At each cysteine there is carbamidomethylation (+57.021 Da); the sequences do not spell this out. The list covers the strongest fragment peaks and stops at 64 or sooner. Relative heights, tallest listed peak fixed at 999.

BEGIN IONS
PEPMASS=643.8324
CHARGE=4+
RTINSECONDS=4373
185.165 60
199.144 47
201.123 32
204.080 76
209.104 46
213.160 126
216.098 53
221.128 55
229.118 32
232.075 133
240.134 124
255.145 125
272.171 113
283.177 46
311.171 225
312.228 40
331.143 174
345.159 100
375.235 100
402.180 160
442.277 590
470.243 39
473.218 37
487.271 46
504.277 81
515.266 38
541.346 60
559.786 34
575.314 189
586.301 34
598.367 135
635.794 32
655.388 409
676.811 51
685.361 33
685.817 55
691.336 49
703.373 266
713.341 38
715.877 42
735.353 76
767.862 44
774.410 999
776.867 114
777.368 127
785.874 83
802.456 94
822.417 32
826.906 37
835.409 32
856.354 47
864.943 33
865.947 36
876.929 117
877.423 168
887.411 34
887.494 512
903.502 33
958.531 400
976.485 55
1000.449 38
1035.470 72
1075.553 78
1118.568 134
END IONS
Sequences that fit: {"CTYRPTQAGPHTVTVTFGGVGIPR": "very likely, 90%"}
Molecular formula: C113H178N34O33S
Calculated mass: 2571.3016 Da
Mass error: -0.4 ppm
Measured neutral mass: 2571.300 Da
Stretches of unproven order: C1-G9, P10-T12, G21-I22, P23-R24
Annotation: {"y2-NH3": 255.145, "y2": 272.171, "b5-NH3^2+": 331.143, "y4": 442.277, "y5": 541.346, "y6": 598.367, "y7": 655.388, "b12-H2O^2+": 676.811, "b12^2+": 685.817, "b13^2+": 735.353, "b14-H2O^2+": 776.867, "b14-NH3^2+": 777.368, "b14^2+": 785.874, "y8": 802.456, "b15^2+": 835.409, "b16-H2O^2+": 876.929, "b16-NH3^2+": 877.423, "y9": 903.502, "b9": 1035.470}

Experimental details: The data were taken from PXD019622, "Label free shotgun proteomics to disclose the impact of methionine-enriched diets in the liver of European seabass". Organism(s): Dicentrarchus labrax. Conditions of this sample: material: liver; time: 85 days of feeding. The protease used was trypsin. Source instrument: Q Exactive.